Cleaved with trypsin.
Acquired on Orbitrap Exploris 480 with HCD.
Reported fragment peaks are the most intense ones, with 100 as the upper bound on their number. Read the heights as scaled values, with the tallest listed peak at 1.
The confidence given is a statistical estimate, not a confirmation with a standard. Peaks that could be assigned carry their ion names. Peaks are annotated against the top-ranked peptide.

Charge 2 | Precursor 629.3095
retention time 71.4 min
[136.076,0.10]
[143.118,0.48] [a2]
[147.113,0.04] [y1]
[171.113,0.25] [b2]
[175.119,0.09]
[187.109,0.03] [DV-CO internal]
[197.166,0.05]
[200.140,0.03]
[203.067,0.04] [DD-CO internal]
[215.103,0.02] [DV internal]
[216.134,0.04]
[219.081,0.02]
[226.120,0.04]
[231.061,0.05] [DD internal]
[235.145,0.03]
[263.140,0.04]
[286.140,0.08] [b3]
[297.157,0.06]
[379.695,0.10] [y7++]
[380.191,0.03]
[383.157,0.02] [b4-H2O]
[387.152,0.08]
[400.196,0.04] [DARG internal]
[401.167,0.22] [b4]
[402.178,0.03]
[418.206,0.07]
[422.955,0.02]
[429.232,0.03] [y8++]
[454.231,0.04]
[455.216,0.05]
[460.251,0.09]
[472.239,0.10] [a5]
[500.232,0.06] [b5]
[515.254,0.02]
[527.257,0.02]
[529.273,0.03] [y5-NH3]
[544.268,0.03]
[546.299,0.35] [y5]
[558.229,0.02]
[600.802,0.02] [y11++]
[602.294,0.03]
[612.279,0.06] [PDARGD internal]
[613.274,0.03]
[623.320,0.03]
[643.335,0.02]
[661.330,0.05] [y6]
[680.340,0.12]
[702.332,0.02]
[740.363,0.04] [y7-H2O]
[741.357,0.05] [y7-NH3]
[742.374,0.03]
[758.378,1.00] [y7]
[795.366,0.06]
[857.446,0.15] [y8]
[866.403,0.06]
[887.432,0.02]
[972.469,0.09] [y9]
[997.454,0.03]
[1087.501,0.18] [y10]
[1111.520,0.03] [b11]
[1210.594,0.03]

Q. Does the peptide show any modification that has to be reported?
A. No, none.

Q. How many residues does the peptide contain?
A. Residue count: 12.

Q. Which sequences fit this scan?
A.
1) GIDDVPDARGDK	very strong

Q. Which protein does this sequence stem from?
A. Disabled homolog 2 (Dab2, P98078), residues 56 to 67.

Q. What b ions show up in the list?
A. b2, b3, b4, b5 and b11.

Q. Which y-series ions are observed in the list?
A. y1, y5, y6, y7, y8, y9, y10 and y11.